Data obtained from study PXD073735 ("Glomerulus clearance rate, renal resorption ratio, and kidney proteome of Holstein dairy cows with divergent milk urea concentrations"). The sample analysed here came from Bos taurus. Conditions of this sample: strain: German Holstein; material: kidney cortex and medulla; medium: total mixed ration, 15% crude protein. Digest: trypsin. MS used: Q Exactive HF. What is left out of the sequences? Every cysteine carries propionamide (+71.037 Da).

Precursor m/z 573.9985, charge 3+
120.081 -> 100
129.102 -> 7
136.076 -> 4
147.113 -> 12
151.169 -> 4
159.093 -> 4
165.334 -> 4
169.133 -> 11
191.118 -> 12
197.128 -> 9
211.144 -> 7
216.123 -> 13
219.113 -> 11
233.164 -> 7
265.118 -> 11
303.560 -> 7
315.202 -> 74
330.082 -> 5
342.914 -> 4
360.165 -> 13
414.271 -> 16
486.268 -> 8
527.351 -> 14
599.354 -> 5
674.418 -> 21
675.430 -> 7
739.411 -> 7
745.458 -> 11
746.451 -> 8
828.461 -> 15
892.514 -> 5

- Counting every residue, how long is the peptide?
  Peptide length = 16 residues.

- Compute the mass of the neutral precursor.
  1718.974 Da, i.e. (m/z − 1.00728) × 3.

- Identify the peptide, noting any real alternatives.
  #1 LPLFQASAFAFLVPAK (99%)

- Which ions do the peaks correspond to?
  y1 +K 147.113; y3 +PA 315.202; y4 +V 414.271; y5 +L 527.351; y6 +F 674.418; y7 +A 745.458; y8 +F 892.514; b2 +LP 211.144; b5 +LFQ 599.354; b8 +ASA 828.461; y1-H2O 129.102; b7-H2O 739.411; internal VP-CO 169.133; internal AF-CO 191.118; internal VP 197.128; internal AF 219.113; internal PLFQ 486.268; imm. F 120.081

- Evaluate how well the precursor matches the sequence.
  Calculation gives m/z 573.9993, hence an error of -1.3 ppm.

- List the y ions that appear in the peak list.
  y1, y3, y4, y5, y6, y7 and y8.

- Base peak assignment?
  It is imm. F at m/z 120.081: the immonium ion of phenylalanine.

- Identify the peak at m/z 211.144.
  The peak at m/z 211.144 comes from b2, that is, the first 2 residues (LP), charge 1+.